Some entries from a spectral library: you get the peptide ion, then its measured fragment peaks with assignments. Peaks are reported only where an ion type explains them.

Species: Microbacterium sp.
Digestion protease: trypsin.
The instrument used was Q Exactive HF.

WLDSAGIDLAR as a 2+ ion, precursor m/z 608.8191
86.097	100	imm(L/I)
159.092	69	imm(W)
175.119	23	y1
272.176	72	a2
300.156	11	DLA internal
359.239	23	y3
474.267	9	y4
644.372	30	y6
715.408	14	y7
802.442	41	y8
917.469	83	y9
1030.550	20	y10
Confidence: confident

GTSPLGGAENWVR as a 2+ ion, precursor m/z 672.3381
131.081	10	a2
141.065	10	b2-H2O
143.117	3	LG-CO internal
157.097	7	SP-CO internal
159.076	6	b2
171.113	6	LG internal
175.119	29	y1
183.149	43	PL-CO internal
185.091	9	SP internal
211.144	21	PL internal
228.099	12	b3-H2O
268.165	9	PLG internal
274.187	3	y2
325.149	3	b4-H2O
549.790	3	y10++
574.309	8	y4
703.350	6	y5
774.390	6	y6
831.413	24	y7
888.432	100	y8
1001.514	27	y9
1098.566	21	y10
Confidence: confident

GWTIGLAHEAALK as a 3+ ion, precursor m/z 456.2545
110.072	24	imm(H)
129.103	36	y1-H2O
130.086	36	y1-NH3
147.113	41	y1
159.092	17	imm(W)
216.114	100	a2
244.108	63	b2
272.161	20	TIG internal
345.153	5	b3
402.272	12	y4
409.182	12	AHEA internal
531.315	19	y5
668.378	18	y6
739.408	26	y7
852.497	4	y8
909.516	52	y9
Confidence: confident